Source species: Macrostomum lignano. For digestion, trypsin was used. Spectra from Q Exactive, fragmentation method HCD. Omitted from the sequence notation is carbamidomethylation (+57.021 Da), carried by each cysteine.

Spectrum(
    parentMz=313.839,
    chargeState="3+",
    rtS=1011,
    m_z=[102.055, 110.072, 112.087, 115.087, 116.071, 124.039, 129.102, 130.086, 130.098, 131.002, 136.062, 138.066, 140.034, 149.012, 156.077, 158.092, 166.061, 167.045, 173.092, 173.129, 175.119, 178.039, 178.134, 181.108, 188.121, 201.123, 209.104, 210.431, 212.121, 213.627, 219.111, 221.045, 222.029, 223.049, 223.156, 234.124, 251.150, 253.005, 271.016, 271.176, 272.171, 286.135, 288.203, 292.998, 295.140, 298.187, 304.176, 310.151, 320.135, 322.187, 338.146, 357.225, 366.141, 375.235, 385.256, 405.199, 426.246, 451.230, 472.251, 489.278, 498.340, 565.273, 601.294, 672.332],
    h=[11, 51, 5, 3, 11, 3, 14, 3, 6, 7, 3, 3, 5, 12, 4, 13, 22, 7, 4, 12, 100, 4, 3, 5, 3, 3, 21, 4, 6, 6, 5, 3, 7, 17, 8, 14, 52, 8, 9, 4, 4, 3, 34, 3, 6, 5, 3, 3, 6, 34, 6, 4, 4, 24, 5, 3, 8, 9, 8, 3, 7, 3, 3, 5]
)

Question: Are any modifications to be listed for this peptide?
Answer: Nope.

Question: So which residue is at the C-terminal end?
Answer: R, arginine.

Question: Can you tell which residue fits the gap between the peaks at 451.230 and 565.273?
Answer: The interval measures 114.043 and matches asparagine (N), residue mass 114.043.

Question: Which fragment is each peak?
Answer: 175.12 = y1; 251.15 = b2; 110.07 = immonium H; 288.20 = y2; 322.19 = b3; 375.24 = y3; 209.10 = int(HA); 158.09 = y1-NH3; 173.13 = int(SI-CO); 102.06 = immonium E; 451.23 = b4; 223.16 = a2; 472.25 = y4-NH3; 338.15 = int(HAE); 320.14 = int(HAE-H2O); 181.11 = int(HA-CO); 112.09 = immonium R-NH3; 672.33 = y6-NH3; 271.18 = y2-NH3; 357.23 = y3-H2O; 201.12 = int(SI); 188.12 = y3^2; 304.18 = b3-H2O; 405.20 = y7-NH3^2; 489.28 = y4; 565.27 = b5; 601.29 = y5-NH3

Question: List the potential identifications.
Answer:
#1 IHAENSIR (confidence 99%)